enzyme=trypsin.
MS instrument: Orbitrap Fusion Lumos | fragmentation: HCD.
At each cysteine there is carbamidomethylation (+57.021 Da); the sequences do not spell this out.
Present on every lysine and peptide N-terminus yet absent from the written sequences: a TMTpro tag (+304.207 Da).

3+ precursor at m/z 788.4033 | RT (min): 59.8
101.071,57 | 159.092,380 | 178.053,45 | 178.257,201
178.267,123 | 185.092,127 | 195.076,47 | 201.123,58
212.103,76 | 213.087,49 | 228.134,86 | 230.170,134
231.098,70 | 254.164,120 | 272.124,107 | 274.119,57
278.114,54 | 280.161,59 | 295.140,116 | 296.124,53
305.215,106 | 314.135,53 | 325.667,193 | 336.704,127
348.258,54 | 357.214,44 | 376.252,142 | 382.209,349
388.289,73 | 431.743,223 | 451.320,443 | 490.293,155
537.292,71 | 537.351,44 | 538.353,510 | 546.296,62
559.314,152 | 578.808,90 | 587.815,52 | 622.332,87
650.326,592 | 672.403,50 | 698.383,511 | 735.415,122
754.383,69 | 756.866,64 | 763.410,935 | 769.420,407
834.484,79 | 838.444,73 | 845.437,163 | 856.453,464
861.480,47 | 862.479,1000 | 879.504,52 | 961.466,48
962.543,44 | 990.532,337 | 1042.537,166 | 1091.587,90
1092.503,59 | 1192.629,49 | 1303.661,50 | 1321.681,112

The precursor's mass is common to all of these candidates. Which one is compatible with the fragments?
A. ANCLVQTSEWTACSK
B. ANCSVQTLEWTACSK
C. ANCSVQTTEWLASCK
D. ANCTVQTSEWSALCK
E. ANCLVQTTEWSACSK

It is E, ANCLVQTTEWSACSK. Looking at matched b and y ions, we get 11 for A, 7 for B, 6 for C, 4 for D and 15 for E.

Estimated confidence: secure
Annotation:
101.071  immonium Q
159.092  immonium W
213.087  int TE-H2O
228.134  int VQ
231.098  int TE
274.119  int WS
305.215  tag ion
348.258  a1
376.252  b1
451.320  y1
490.293  b2
538.353  y2
622.332  a3
650.326  b3
698.383  y3
735.415  a4
763.410  b4
769.420  y4
834.484  a5
838.444  y5-H2O
856.453  y5
862.479  b5
962.543  a6
990.532  b6
1042.537  y6
1091.587  b7
1192.629  b8
1303.661  b9-H2O
1321.681  b9